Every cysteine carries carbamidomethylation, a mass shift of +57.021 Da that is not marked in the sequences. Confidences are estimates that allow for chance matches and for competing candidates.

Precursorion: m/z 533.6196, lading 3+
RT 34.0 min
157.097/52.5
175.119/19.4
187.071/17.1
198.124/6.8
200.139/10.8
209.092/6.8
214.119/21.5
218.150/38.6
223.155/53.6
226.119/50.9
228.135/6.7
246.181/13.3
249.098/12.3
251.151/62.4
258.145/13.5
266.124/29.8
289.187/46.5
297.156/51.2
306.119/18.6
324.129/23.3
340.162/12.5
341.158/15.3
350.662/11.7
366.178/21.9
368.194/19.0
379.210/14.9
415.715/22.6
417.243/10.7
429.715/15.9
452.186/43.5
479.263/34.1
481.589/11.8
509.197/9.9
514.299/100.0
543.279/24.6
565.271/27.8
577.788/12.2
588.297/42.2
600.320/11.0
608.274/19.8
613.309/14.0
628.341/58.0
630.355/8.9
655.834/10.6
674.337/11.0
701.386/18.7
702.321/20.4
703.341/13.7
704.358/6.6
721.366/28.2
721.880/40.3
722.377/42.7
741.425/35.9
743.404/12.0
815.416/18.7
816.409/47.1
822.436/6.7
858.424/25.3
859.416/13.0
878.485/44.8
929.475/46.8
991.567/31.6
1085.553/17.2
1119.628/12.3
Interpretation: GVGEHQLHINPQAAK
Probability correct: 50%
Alternatives: GVGEHQIHINPQAAK (50%)
Neutral mass: 1597.837 Da
Explained peaks for the leading candidate:
* 218.150 = y(2)+
* 289.187 = y(3)+
* 417.243 = y(4)+
* 514.299 = y(5)+
* 628.341 = y(6)+
* 741.425 = y(7)+
* 878.485 = y(8)+
* 991.567 = y(9)+
* 1119.628 = y(10)+
* 721.880 = y(13)++
* 481.589 = y(13)+++
* 157.097 = b(2)+
* 214.119 = b(3)+
* 608.274 = b(6)+
* 721.366 = b(7)+
* 858.424 = b(8)+
* 429.715 = b(8)++
* 1085.553 = b(10)+
* 543.279 = b(10)++
* 655.834 = b(12)++
* 200.139 = y(2)-H2O+
* 297.156 = internal-PQA
* 306.119 = internal-GEH-H2O
* 324.129 = internal-GEH
* 340.162 = internal-NPQ
* 368.194 = internal-PQAA
* 379.210 = internal-HQL
* 452.186 = internal-GEHQ
* 722.377 = y(13)++ iso1

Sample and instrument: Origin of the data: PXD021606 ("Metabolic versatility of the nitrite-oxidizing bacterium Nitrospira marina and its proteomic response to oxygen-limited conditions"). The sample comes from Nitrospira marina Nb-295. Sample details: strain: Nb-295; material: cells. Digestion: trypsin. Run on Q Exactive.